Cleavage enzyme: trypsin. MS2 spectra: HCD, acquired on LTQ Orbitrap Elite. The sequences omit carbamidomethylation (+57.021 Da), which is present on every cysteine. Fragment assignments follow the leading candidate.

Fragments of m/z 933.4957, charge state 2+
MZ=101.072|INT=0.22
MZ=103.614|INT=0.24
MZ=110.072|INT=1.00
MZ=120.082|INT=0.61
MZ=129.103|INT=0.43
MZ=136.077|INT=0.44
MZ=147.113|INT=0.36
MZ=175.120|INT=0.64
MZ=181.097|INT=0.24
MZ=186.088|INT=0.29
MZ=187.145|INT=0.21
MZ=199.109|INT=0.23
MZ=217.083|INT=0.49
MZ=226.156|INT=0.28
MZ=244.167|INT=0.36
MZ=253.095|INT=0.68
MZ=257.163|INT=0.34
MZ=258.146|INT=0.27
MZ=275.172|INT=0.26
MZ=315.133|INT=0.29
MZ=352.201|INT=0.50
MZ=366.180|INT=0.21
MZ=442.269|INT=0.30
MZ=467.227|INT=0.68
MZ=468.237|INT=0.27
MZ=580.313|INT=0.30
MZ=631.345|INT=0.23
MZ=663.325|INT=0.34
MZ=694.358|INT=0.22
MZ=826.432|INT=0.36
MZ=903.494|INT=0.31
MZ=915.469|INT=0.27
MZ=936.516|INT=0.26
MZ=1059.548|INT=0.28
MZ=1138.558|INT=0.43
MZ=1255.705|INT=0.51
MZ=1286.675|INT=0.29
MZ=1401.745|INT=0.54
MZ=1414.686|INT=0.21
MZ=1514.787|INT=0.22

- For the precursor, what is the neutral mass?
  1864.977 Da, obtained as 2 × (m/z − 1.00728).

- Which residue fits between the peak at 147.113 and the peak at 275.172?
  Delta = 128.059; match: glutamine (Q) (residue mass 128.059).

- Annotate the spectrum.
  imm(H) 110.072; b4+ 467.227; b3+ 352.201; y1-H2O+ 129.103; y1+ 147.113; y14++ 826.432; y2-H2O+ 257.163; b5+ 580.313; y11+ 1286.675; y9+ 1059.548; y2-NH3+ 258.146; y2+ 275.172; y5+ 631.345; b6+ 694.358; imm(Q) 101.072; y13+ 1514.787; a2+ 187.145; internal LHD 366.180

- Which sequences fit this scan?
  TLHDININSNLNLEQK (very high)

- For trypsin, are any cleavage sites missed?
  The peptide contains none.

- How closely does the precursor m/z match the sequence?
  Theoretical m/z 933.4894; mass error +6.7 ppm.